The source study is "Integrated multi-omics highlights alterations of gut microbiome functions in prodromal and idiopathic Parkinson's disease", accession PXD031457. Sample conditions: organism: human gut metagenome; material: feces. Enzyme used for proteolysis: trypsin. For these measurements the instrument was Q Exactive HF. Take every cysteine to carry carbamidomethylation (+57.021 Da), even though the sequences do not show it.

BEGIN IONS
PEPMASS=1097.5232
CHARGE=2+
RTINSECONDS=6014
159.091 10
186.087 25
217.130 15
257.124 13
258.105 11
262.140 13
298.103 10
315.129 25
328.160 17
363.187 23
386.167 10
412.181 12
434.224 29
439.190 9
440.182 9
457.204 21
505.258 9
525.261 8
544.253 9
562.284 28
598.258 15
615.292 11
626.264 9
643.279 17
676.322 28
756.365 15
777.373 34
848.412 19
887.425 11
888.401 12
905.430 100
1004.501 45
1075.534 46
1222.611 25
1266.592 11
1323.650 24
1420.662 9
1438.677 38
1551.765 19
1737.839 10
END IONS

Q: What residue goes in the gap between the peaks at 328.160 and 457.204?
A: The match is glutamate (E): gap 129.044, residue mass 129.043.

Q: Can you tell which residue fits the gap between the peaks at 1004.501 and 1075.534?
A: The residue mass of alanine (A) is 71.037, which matches the gap of 71.033.

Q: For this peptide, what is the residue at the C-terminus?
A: K = lysine.

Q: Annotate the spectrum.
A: 262.140 y_2 | 363.187 y_3 | 434.224 y_4 | 505.258 y_5 | 562.284 y_6 | 676.322 y_7 | 777.373 y_8 | 848.412 y_9 | 905.430 y_10 | 1004.501 y_11 | 1075.534 y_12 | 1222.611 y_13 | 1323.650 y_14 | 1438.677 y_15 | 1551.765 y_16 | 1737.839 y_17 | 328.160 b_4 | 457.204 b_5 | 643.279 b_6 | 756.365 b_7 | 887.425 y_10-H2O | 888.401 y_10-NH3 | 1420.662 y_15-H2O | 439.190 b_5-H2O | 440.182 b_5-NH3 | 186.087 internal-GQ | 257.124 internal-AGQ | 315.129 internal-GQE | 386.167 internal-AGQE | 159.091 Imm-W

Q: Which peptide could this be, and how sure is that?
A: AAGQEWLDTFAVGATNGAATDK (confident)

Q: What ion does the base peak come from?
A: Peak at m/z 905.430, assigned y_10: the last 10 residues (GATNGAATDK), charge 1+.

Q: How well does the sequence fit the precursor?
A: The calculated m/z equals 1097.5242; accordingly, the error equals -0.9 ppm.